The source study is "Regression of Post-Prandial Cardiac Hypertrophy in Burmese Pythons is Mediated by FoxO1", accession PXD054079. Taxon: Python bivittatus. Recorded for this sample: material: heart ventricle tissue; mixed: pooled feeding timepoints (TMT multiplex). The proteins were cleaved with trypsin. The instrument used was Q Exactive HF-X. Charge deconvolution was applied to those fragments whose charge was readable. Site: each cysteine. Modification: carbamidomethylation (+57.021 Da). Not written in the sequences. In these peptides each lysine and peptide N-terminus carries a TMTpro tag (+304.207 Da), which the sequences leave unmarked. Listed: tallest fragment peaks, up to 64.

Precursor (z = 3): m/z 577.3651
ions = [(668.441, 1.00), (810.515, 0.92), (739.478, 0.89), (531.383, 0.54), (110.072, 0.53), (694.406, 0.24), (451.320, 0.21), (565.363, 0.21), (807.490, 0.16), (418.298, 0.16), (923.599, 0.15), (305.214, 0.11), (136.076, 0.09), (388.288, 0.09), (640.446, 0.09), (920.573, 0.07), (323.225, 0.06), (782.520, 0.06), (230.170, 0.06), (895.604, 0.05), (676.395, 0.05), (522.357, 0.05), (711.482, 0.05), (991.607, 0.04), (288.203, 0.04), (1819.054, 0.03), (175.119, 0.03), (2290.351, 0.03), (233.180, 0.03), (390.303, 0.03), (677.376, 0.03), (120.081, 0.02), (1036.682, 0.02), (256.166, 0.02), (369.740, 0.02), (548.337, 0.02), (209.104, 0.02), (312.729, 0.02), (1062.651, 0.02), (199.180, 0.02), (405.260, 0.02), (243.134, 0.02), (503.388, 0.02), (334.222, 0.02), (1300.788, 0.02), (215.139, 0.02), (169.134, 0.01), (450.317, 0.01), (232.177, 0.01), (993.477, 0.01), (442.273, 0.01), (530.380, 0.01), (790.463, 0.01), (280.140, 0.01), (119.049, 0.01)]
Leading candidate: ILHAALLENK 0.99
Modified residues: only the fixed ones
Calculated monoisotopic mass: 1729.0747 Da
Intensity explained: 89%
Cleavages seen: 9 of 9
Taxon: Python bivittatus
Precursor neutral mass: 1729.073 Da
Order not fixed by the main ion series: none
Assignments: 110.07: H immonium, 209.10: internal HA, 215.14: internal LE-CO, 243.13: internal LE, 256.17: internal AAL, 280.14: internal HAA, 305.21: intact tag, 390.30: a1, 418.30: b1, 451.32: y1, 503.39: a2, 531.38: b2, 548.34: y2-NH3, 565.36: y2, 640.45: a3, 668.44: b3, 676.40: y3-H2O, 677.38: y3-NH3, 694.41: y3, 711.48: a4, 739.48: b4, 782.52: a5, 790.46: y4-NH3, 807.49: y4, 810.52: b5, 895.60: a6, 920.57: y5, 923.60: b6, 991.61: y6, 1036.68: b7, 1062.65: y7